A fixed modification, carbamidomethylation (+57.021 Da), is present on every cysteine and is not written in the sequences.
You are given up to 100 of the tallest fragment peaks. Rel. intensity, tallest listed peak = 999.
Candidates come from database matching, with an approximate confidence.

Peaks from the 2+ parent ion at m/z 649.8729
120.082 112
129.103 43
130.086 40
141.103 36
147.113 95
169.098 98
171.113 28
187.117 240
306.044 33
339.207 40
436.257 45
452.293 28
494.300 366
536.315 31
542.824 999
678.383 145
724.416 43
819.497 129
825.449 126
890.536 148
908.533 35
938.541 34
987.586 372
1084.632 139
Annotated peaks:
ion	m/z
immonium F	120.082
y1-H2O+	129.103
y1-NH3+	130.086
internal PA-CO	141.103
y1+	147.113
internal PA	169.098
internal AV	171.113
internal PPAAV	436.257
y9++	494.300
y4+	536.315
y10++	542.824
y7+	819.497
y8+	890.536
y9+	987.586
y10+	1084.632
Assignment: DVPPAAVLEFLK (0.99)
Modified residues: none | Chemical formula: C62H99N13O17 | Precursor mass error: +2.4 ppm | Intensity explained: 79% | Bond coverage: 6 of 11 | From protein: 3-dehydroquinate synthase (aroB, Q57AM9) | Location: 361-372 | Species: Brucella abortus | Residues the ladder does not order: D1-V2, A6-L8, E9-L11

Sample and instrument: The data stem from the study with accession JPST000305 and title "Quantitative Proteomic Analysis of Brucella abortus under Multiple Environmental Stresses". The sample analysed here came from Brucella abortus. Experimental condition: strain: 104-M; material: cells. Cleaved with trypsin. These spectra were measured on Q Exactive.